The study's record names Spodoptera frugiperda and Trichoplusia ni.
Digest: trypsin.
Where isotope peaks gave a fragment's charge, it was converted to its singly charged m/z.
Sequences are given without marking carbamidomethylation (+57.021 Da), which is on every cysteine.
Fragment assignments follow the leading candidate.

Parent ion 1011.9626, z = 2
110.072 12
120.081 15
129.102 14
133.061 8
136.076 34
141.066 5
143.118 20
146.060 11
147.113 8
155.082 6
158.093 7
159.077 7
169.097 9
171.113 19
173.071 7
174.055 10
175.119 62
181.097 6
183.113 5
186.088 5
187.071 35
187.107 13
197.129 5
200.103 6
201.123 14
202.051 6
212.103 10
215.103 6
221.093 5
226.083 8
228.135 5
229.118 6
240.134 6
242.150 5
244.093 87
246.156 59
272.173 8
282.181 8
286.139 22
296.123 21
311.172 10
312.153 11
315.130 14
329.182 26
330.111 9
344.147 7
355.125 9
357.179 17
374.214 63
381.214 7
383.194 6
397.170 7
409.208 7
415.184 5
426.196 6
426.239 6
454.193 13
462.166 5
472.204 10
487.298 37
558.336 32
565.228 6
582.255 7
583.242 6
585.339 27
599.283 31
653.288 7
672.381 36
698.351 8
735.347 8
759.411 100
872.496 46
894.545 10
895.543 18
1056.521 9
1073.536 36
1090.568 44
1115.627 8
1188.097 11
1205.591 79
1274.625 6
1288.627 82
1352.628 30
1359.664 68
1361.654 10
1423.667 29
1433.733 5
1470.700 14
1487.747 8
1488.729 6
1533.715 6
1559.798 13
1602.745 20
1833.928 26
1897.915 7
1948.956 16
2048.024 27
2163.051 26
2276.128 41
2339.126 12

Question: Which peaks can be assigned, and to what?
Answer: 175.119 (y1 +R); 246.156 (y2 +A); 374.214 (y3 +Q); 487.298 (y4 +L); 558.336 (y5 +A); 672.381 (y6 +N); 759.411 (y7 +S); 872.496 (y8 +L); 1090.568 (y9 +W(+31.99)); 1205.591 (y10 +D); 1352.628 (y11 +M(+15.99)); 1423.667 (y12 +A); 187.071 (b2 +GE); 244.093 (b3 +G); 357.179 (b4 +L); 472.204 (b5 +D); 158.093 (y1-17); 1073.536 (y9-17); 1288.627 (y11-64); 1359.664 (y12-64); 1533.715 (y13-18); 1602.745 (y14-64); 226.083 (b3-18); 454.193 (b5-18); 582.255 (b6-18); 583.242 (b6-17); 653.288 (b7-18); 159.077 (a2); 329.182 (a4); 143.118 (internal GL-28); 171.113 (internal GL); 183.113 (internal LS-18); 186.088 (internal NA); 200.103 (internal QA); 201.123 (internal LS); 229.118 (internal LD); 242.150 (internal LQ); 286.139 (internal GLD); 315.130 (internal DQA); 415.184 (internal EGLD); 462.166 (internal DQAM(+15.99))

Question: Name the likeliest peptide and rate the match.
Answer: {"GEGLDQAM(+15.99)DW(+31.99)LSNALQAR": 0.90}

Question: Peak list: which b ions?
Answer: b2, b3, b4 and b5.

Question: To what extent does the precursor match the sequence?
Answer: The calculated m/z equals 1011.9629; accordingly, the error equals -0.3 ppm.